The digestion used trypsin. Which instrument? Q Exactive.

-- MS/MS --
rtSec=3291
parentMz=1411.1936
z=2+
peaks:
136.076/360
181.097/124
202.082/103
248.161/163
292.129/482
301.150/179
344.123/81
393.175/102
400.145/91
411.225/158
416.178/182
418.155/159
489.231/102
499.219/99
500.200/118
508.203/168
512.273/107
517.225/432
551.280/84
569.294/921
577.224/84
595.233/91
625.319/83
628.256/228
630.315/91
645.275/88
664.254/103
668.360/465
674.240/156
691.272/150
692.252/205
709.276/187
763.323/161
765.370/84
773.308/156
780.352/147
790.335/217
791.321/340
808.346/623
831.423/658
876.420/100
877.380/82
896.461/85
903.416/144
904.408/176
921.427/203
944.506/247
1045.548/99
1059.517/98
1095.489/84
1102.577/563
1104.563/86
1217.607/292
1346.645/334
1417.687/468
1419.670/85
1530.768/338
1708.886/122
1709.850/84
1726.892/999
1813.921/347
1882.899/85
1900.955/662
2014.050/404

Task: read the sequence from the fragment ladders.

The uncharged mass of the precursor at m/z 1411.1936 (2+) is 2820.373 Da.

y ladder (C-terminus first), start = water + proton (19.018):
y2 248.161: +229.143 = a gap consistent with K + T
y3 411.225: +163.064 = Y
y4 512.273: +101.048 = T
y5 569.294: +57.021 = G
y6 668.360: +99.066 = V
y7 831.423: +163.063 = Y
y8 944.506: +113.083 = L/I
y9 1045.548: +101.042 = T
y10 1102.577: +57.029 = G
y11 1217.607: +115.030 = D
y12 1346.645: +129.038 = E
y13 1417.687: +71.042 = A
y14 1530.768: +113.081 = L/I
y16 1726.892: +196.124 = a gap consistent with P + V
y17 1813.921: +87.029 = S
y18 1900.955: +87.034 = S
y19 2014.050: +113.095 = L/I
Step from the last y ion to MH+: 807.33 = a gap of unknown composition

b-ion ladder, read starting at the N-terminus, from a single proton (1.007):
b2 292.129: +291.122 = a gap consistent with Q + Y
b3 393.175: +101.046 = T
b4 508.203: +115.028 = D
b5 595.233: +87.030 = S
b6 709.276: +114.043 = N
b7 808.346: +99.070 = V
b8 921.427: +113.081 = L/I
b10 1095.489: +174.062 = perhaps S + S

That gives <gap 291.122>TDSNVLSS<gap 196.124>LAEDGTLYVGTY<gap 229.143>; these steps do not settle the rest. Read L as L or I.

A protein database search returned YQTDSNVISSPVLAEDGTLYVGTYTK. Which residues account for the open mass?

291.122: YQ, 291.122 by calculation
196.124: PV, 196.121 by calculation
229.143: TK, 229.143 by calculation
Whole peptide: calculated 2820.371 Da, measured 2820.373.

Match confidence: 99%
Annotated peaks: 248.16: y2, 411.23: y3, 512.27: y4, 569.29: y5, 668.36: y6, 831.42: y7, 944.51: y8, 1045.55: y9, 1102.58: y10, 1217.61: y11, 1346.65: y12, 1417.69: y13, 1530.77: y14, 1726.89: y16, 1813.92: y17, 1900.96: y18, 2014.05: y19, 292.13: b2, 393.18: b3, 508.20: b4, 595.23: b5, 709.28: b6, 808.35: b7, 921.43: b8, 1095.49: b10, 551.28: y5-H2O, 1708.89: y16-H2O, 1709.85: y16-NH3, 577.22: b5-H2O, 691.27: b6-H2O, 692.25: b6-NH3, 790.34: b7-H2O, 791.32: b7-NH3, 903.42: b8-H2O, 904.41: b8-NH3, 780.35: a7, 202.08: int. SN, 301.15: int. SNV, 416.18: int. DSNV, 418.16: int. TDSN, 625.32: int. PVLAED, 136.08: Imm-Y